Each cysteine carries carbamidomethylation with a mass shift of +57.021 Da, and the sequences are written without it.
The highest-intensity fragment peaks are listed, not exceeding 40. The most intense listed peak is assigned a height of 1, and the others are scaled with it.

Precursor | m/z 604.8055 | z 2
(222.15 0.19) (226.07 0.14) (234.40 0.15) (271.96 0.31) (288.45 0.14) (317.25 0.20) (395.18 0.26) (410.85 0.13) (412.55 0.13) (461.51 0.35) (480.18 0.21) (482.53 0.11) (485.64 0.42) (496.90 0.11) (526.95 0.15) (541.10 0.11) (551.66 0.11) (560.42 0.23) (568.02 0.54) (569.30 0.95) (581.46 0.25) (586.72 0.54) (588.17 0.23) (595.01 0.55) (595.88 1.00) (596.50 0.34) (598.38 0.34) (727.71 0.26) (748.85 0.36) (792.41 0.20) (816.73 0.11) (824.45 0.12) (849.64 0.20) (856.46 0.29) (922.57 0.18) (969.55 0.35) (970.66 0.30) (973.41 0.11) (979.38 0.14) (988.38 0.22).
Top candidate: APALEEHATNR
Estimated probability: 99%
Modifications: none | Formula: C50H81N17O18 | Calculated monoisotopic mass: 1207.5945 Da | Intensity explained: 41% | Cleavages seen: 6 of 10 | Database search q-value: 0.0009 | Protein: Uncharacterized protein (M408DRAFT_326478, A0A0C3BMS7) | Residues the ladder does not order: P2-A3, A8-R11
Ion assignments: 461.51 (y4); 598.38 (y5); 727.71 (y6); 856.46 (y7); 969.55 (y8); 485.64 (y8++); 569.30 (y10++); 482.53 (b5); 581.46 (y5-NH3); 222.15 (b3-H2O); 595.88 (prec-H2O++)

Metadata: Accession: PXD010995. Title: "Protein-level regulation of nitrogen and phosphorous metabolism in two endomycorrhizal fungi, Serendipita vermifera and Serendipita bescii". The sample was sourced from Serendipita vermifera MAFF 305830. The sample was digested using trypsin. The fragment scans are low resolution (about ±0.5 m/z).